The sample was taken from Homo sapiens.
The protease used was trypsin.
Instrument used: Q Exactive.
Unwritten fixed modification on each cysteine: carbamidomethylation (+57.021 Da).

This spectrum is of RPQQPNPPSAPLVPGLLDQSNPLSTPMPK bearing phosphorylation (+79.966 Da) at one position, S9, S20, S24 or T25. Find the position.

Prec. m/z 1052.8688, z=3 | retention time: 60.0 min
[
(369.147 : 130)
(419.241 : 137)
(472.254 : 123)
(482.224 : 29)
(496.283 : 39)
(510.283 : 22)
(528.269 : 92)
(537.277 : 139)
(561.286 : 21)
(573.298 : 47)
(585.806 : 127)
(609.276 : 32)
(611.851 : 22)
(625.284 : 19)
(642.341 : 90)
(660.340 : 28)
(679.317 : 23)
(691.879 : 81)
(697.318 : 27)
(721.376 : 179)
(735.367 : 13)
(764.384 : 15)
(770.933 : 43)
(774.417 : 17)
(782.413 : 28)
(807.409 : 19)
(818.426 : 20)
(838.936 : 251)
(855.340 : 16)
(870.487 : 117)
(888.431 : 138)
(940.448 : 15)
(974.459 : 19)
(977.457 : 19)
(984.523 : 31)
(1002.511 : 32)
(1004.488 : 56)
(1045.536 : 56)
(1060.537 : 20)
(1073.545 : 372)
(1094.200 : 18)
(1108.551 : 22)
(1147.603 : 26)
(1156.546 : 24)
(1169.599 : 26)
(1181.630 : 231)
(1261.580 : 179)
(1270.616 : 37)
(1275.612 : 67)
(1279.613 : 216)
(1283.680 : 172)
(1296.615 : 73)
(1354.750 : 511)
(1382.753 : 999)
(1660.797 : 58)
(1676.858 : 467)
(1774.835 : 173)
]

The site turns out to be S20: RPQQPNPPSAPLVPGLLDQS[Phospho]NPLSTPMPK. It is S20, and not S24, that fits y(6) at 660.340, y(8) at 870.487 and y(9) at 984.523. S20 accounts for y(5) at 573.298, y(8) at 870.487 and y(9) at 984.523, which T25 cannot do. The signal assigned to b(10) at 1073.545, b(13) at 1382.753 and y(16) at 1774.835 is compatible with S20 and not with S9.

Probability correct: 99%
Fragment assignments:
- 472.25: y(4)
- 573.30: y(5)
- 660.34: y(6)
- 870.49: y(8)
- 984.52: y(9)
- 1774.84: y(16)
- 1275.61: y(24)++
- 510.28: b(4)
- 721.38: b(6)
- 818.43: b(7)
- 1002.51: b(9)
- 1073.55: b(10)
- 537.28: b(10)++
- 585.81: b(11)++
- 1283.68: b(12)
- 642.34: b(12)++
- 1382.75: b(13)
- 691.88: b(13)++
- 1261.58: y(11)-H2O
- 1296.62: y(12)-H3PO4
- 1660.80: y(15)-NH3
- 1676.86: y(16)-H3PO4
- 838.94: y(16)-H3PO4++
- 528.27: b(10)-H2O++
- 1354.75: a(13)